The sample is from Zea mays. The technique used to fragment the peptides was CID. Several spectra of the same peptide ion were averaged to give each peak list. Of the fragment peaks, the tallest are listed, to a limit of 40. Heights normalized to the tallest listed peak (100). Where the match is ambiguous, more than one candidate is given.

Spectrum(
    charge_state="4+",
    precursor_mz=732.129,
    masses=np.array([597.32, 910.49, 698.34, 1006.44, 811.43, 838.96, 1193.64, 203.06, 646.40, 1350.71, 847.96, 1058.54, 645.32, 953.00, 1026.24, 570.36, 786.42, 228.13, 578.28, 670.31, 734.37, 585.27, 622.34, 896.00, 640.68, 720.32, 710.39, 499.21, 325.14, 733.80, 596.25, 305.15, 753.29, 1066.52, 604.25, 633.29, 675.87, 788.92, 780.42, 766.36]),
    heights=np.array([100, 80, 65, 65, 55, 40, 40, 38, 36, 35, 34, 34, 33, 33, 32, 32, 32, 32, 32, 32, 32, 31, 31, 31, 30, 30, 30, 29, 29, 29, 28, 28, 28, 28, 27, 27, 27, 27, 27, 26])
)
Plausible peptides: {"GGAFTGEVSAEMLVNLGVPWVILGHSER": "highly likely"}
PTMs: none; Elemental formula: C131H205N35O39S; Monoisotopic mass: 2924.4855 Da; Explained intensity: 36%
Peak annotations: y10++ = 597.32; y8 = 910.49; y6 = 698.34; b11 = 1006.44; y7 = 811.43; y10 = 1193.64; y5 = 585.27; y17+++ = 640.68; y14++ = 788.92; y14-NH3++ = 780.42